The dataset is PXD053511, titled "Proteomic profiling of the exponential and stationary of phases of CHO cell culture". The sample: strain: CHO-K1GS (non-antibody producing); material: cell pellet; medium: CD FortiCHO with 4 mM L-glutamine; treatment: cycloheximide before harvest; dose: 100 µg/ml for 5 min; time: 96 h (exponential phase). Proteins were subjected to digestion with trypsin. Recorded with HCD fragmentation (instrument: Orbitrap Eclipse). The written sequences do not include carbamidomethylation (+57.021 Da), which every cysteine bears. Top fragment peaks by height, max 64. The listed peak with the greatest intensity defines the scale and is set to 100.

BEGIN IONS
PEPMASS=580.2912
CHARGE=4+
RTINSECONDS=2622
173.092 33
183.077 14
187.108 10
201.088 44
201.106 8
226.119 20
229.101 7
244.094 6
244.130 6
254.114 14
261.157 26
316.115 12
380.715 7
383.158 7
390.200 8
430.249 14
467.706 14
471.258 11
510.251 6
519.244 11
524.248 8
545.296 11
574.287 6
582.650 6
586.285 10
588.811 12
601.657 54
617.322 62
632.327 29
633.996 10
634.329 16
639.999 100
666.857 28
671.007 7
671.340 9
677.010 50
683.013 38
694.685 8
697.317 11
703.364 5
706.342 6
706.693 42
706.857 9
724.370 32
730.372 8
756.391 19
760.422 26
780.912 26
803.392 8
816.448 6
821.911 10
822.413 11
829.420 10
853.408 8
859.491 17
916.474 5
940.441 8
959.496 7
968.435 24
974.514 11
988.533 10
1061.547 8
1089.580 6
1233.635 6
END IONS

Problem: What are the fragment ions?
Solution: {"y2": 261.16, "y3": 390.20, "y4": 519.24, "y5": 632.33, "y6": 760.42, "y6^2+": 380.72, "y7": 859.49, "y7^2+": 430.25, "y8": 988.53, "y9": 1089.58, "y9^2+": 545.30, "y10^2+": 588.81, "y11": 1233.64, "y11^2+": 617.32, "y12^2+": 666.86, "y13^2+": 724.37, "y14^2+": 780.91, "y16^3+": 582.65, "y17^3+": 601.66, "y18^2+": 959.50, "y18^3+": 640.00, "y19^3+": 683.01, "y20^3+": 706.69, "y21^3+": 730.37, "b2": 201.09, "b2-H2O": 183.08, "b3-H2O": 254.11, "b4-H2O": 383.16, "b9-H2O": 853.41, "b10-H2O": 968.44, "a2": 173.09, "a3": 244.13, "int. EN": 244.09, "int. AED": 316.12}

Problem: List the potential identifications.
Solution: EAAEDGGKLDVGSTEVKLEENK, near certain

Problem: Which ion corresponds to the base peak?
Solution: Peak at m/z 639.999, assigned y18^3+: the last 18 residues (DGGKLDVGSTEVKLEENK), charge 3+.

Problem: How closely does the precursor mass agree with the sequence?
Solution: Using the theoretical m/z of 580.2894, one obtains an error of +3.1 ppm.

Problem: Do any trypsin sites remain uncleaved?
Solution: The sequence shows 2: after K8 and K17.

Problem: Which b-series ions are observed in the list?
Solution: b2.